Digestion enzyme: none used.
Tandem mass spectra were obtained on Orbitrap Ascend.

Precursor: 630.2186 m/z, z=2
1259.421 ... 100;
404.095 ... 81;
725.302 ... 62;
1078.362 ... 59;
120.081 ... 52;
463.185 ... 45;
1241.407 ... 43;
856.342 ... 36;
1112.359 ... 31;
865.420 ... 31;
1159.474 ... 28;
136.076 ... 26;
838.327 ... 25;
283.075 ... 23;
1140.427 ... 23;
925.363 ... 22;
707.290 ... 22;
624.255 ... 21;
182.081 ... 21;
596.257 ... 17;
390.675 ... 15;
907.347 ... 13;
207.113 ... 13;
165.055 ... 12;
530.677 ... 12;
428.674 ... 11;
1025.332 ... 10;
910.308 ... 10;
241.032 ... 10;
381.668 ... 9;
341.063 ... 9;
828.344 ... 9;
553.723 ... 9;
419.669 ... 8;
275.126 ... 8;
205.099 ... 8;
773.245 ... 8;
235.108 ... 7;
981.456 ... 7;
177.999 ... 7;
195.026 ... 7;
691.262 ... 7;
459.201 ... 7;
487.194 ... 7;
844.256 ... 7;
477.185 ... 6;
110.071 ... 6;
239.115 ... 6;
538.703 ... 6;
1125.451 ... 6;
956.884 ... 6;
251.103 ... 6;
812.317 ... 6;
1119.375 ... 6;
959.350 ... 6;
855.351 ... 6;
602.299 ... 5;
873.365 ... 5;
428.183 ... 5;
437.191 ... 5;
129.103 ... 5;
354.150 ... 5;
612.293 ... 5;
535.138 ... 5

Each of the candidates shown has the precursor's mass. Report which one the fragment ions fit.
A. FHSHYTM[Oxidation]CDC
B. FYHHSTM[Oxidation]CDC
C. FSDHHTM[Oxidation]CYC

Pick C, FSDHHTM[Oxidation]CYC.

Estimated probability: 0.99
Matched peaks:
ion	m/z
imm(H)	110.071
imm(F)	120.081
imm(Y)	136.076
a(2)	207.113
b(2)	235.108
b(6)-H2O²⁺	354.150
a(4)	459.201
int. SDHH	477.185
b(4)	487.194
y(4)	535.138
a(5)	596.257
b(5)	624.255
b(6)-H2O	707.290
b(6)	725.302
y(6)	773.245
y(7)	910.308
y(8)	1025.332
y(9)	1112.359